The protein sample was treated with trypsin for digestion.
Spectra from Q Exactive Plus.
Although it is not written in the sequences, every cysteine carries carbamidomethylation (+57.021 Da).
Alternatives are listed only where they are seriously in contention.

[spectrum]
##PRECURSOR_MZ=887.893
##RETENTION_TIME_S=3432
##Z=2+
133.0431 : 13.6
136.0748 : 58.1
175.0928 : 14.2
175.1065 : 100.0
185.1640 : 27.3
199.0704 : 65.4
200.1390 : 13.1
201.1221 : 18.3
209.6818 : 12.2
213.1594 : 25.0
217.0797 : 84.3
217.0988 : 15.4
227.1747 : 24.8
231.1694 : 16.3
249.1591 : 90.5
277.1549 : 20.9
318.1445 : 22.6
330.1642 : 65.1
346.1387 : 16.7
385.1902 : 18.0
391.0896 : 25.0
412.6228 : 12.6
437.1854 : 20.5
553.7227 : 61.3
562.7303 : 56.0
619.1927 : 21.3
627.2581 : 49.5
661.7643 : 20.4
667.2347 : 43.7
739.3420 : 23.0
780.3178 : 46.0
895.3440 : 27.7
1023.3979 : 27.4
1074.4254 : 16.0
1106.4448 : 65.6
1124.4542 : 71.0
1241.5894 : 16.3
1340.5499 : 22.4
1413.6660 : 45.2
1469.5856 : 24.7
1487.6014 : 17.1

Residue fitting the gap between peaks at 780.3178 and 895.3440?
Observed difference: 115.0262. Matching residue: aspartate (D). Residue mass: 115.0269.

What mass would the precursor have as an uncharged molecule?
In daltons, 1773.771, from (m/z − 1.00728) × 2.

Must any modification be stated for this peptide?
Nope.

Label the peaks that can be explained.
{"175.1065": "y2", "277.1549": "b2", "437.1854": "b3", "667.2347": "b5", "780.3178": "b6", "895.3440": "b7", "1023.3979": "b8", "1124.4542": "b9", "1487.6014": "b12", "1106.4448": "b9-H2O", "1340.5499": "b11-H2O", "1469.5856": "b12-H2O", "249.1591": "a2", "185.1640": "internal-LV-CO", "199.0704": "internal-SE-H2O", "213.1594": "internal-LV", "217.0797": "internal-SE", "330.1642": "internal-SEL", "391.0896": "internal-CDD", "133.0431": "imm(C(cam))", "136.0748": "imm(Y)"}

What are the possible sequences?
YICDDLDQTFSELVG (0.99)

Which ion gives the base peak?
m/z 175.1065 is due to y2, that is, the last 2 residues (VG), charge 1+.

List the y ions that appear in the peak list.
y2.

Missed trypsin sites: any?
There are none.